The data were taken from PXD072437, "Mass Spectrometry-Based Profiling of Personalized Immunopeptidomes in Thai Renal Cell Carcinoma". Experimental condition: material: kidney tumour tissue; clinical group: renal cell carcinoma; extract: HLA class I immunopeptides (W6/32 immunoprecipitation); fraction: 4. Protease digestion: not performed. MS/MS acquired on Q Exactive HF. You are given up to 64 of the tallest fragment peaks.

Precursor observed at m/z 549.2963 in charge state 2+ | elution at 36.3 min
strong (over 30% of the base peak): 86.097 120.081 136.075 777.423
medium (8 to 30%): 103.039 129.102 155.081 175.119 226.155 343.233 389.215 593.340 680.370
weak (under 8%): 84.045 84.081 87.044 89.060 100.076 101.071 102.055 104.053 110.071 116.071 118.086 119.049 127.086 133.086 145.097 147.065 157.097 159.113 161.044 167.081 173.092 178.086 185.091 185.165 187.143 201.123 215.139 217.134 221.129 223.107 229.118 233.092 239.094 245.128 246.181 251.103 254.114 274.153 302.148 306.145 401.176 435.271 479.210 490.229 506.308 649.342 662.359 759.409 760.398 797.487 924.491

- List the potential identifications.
  YSVEYLPKV
ID confidence: 95%
Close rivals: none

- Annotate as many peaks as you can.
  84.045 → immonium E-H2O
84.081 → immonium K-NH3
86.097 → immonium L/I
100.076 → y(1)-H2O
102.055 → immonium E
118.086 → y(1)
136.075 → immonium Y
223.107 → a(2)
233.092 → b(2)-H2O
246.181 → y(2)
251.103 → b(2)
343.233 → y(3)
479.210 → b(4)

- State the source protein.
  Filamin-B (FLNB, O75369), residues 315 to 323.

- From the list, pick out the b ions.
  b2 and b4.

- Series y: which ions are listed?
  y1, y2 and y3.

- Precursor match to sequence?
  The error is -2.2 ppm relative to the theoretical m/z of 549.2975.